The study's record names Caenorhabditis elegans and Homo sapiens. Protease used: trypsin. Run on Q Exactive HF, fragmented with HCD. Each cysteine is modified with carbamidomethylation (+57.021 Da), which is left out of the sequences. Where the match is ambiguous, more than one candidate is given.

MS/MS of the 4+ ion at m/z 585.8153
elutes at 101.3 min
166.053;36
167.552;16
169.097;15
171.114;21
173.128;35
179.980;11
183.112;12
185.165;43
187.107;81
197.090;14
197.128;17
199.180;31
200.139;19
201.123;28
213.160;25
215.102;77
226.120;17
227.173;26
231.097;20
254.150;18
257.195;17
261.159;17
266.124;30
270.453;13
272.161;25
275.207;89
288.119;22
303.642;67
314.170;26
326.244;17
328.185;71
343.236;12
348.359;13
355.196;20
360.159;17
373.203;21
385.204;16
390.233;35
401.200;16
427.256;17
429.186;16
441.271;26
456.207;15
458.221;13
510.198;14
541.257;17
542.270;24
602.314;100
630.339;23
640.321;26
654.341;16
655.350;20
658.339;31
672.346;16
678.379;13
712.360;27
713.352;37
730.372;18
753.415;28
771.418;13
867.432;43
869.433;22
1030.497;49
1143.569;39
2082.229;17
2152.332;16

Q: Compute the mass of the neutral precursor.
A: First m/z − 1.00728, then × 4: 2339.232 Da.

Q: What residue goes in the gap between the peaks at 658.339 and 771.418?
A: The gap amounts to 113.079; the matching residue is leucine or isoleucine (L/I) at residue mass 113.084.

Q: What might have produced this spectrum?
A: VTGLTEGLVDVILYHQPDDKK
Confidence: very strong

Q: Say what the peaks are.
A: internal GL 171.114, a2 173.128, b2-H2O 183.112, internal LV-CO 185.165, y3-NH3^2+ 187.107, internal IL-CO 199.180, b2 201.123, internal LV 213.160, internal VD 215.102, internal QP 226.120, internal IL 227.173, internal TE 231.097, internal TGL-H2O 254.150, y2-H2O 257.195, internal HQ 266.124, internal TGL 272.161, y2 275.207, internal TEG 288.119, internal VDV 314.170, internal VIL 326.244, internal LVD 328.185, y3-NH3 373.203, y3 390.233, internal GLTE 401.200, internal LVDV 427.256, internal YHQ 429.186, internal DVIL 441.271, internal PDDK 456.207, internal LYHQ 542.270, y5 602.314, b7-H2O 640.321, b7 658.339, y11^2+ 678.379, y6-H2O 712.360, y6-NH3 713.352, y6 730.372, b8-H2O 753.415, b8 771.418, y7 867.432, y8 1030.497, y9 1143.569

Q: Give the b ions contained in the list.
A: b2, b7 and b8.

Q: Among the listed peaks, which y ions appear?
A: y2, y3, y5, y6, y7, y8, y9 and y11.